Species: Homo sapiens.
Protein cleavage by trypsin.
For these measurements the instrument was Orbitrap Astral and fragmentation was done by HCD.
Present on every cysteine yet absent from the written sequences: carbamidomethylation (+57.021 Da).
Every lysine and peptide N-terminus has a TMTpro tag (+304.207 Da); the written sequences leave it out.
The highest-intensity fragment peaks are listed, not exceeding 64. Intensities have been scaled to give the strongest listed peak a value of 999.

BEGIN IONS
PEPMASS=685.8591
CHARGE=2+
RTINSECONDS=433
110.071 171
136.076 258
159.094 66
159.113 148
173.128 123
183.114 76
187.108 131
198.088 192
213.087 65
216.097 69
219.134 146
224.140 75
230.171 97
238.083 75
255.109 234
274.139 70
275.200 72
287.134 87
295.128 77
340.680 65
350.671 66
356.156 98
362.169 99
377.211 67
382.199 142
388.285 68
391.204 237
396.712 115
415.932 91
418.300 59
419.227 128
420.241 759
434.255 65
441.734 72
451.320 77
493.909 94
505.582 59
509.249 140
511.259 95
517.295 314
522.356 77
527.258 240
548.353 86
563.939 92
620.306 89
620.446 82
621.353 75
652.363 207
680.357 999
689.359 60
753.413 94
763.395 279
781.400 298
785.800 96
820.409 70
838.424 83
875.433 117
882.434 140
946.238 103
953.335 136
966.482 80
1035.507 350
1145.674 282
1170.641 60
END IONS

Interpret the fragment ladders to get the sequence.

The precursor at m/z 685.8591, charge 2+, has a neutral mass of 1369.704 Da.

b ladder (N-terminus first), start = proton (1.007):
b1 420.241: +419.234 = D with the terminal +304.21
b2 517.295: +97.054 = P
b3 680.357: +163.062 = Y
b4 781.400: +101.043 = T
b5 838.424: +57.024 = G
b6 966.482: +128.058 = Q
From the end of the b ladder to the whole peptide (MH+, less water): 386.22 = unidentified residues

These steps get as far as DPYTGQ[386.22], leaving the gaps open.

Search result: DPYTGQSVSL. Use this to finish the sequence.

SVSL accounts for the 386.22 gap (calc. 386.217).
Total: 1369.705 Da calculated, 1369.704 Da from the precursor.

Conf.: 99%
Fragment matches:
136.08,Imm-Y
159.11,SV-CO internal
187.11,SV internal
198.09,QS-H2O internal
216.10,QS internal
219.13,y2
274.14,SVS internal
287.13,TGQ internal
362.17,PYT internal
420.24,b1
517.30,b2
652.36,a3
680.36,b3
753.41,a4
763.40,b4-H2O
781.40,b4
820.41,b5-H2O
838.42,b5
966.48,b6
1035.51,b7-H2O